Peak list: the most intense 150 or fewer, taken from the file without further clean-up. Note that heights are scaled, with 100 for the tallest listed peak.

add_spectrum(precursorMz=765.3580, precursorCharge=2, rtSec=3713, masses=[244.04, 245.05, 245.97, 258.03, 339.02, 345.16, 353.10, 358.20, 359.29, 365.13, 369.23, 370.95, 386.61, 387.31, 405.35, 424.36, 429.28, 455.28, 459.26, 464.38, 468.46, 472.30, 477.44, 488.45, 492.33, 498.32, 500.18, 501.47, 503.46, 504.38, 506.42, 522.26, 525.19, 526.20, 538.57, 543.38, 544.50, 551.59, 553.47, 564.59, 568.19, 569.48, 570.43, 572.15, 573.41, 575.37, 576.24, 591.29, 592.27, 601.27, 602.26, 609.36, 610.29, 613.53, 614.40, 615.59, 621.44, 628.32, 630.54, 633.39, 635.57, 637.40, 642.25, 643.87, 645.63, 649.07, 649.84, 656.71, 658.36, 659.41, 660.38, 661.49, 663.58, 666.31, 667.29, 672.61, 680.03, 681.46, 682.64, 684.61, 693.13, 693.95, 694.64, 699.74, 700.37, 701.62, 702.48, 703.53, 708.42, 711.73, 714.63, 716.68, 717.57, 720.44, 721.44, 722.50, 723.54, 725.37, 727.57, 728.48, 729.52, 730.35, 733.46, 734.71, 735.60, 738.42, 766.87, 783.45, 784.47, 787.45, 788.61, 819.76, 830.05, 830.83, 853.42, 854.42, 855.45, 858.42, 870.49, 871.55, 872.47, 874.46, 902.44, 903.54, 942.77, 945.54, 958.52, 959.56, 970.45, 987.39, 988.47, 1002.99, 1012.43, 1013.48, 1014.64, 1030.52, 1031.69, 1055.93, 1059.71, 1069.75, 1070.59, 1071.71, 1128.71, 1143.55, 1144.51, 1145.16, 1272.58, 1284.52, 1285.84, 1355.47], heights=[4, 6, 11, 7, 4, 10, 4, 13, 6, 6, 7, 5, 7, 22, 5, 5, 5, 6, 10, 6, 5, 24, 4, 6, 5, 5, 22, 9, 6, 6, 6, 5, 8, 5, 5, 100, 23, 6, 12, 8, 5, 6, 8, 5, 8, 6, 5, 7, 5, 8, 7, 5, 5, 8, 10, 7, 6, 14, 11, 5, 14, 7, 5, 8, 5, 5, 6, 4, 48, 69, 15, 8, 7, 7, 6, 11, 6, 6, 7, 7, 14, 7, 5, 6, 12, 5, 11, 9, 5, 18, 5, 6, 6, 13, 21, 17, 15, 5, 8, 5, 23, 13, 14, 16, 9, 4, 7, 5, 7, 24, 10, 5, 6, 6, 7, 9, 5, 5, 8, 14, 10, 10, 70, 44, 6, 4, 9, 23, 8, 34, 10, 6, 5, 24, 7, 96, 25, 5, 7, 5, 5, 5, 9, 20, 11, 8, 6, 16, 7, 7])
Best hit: AADEIQDEDPTVAR
How sure: very high, 99%
Bonds covered: 9 of 13 | Order taken from the database: A1-D3, P10-T11, A13-R14
Labelled peaks:
345.16: y(3)
369.23: b(4)-H2O
387.31: b(4)
429.28: y(4)-NH3
472.30: a(5)
500.18: b(5)
543.38: y(5)
544.50: y(5) M+1
610.29: b(6)-H2O
628.32: b(6)
658.36: y(6)
725.37: b(7)-H2O
787.45: y(7)
788.61: y(7) M+1
854.42: b(8)-H2O
902.44: y(8)
903.54: y(8) M+1
970.45: b(9)-NH3
987.39: b(9)
988.47: b(9) M+1
1013.48: y(9)-NH3
1014.64: y(9)-NH3 M+1
1030.52: y(9)
1031.69: y(9) M+1
1143.55: y(10)
1144.51: y(10) M+1
1272.58: y(11)
1284.52: b(12)

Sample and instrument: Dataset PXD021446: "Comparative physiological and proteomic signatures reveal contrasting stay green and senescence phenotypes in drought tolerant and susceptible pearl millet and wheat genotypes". Organisms in this study: Triticum aestivum and [Pennisetum] glaucum subsp. monodii. Sample conditions: extract: total protein, SDS-PAGE pre-fractionated, in-gel tryptic digest. Proteolysis was carried out with trypsin. The measurements used LTQ Orbitrap Elite as the mass spectrometer and CID for fragmentation. Fragments were measured at unit resolution, so match them within 0.5 m/z.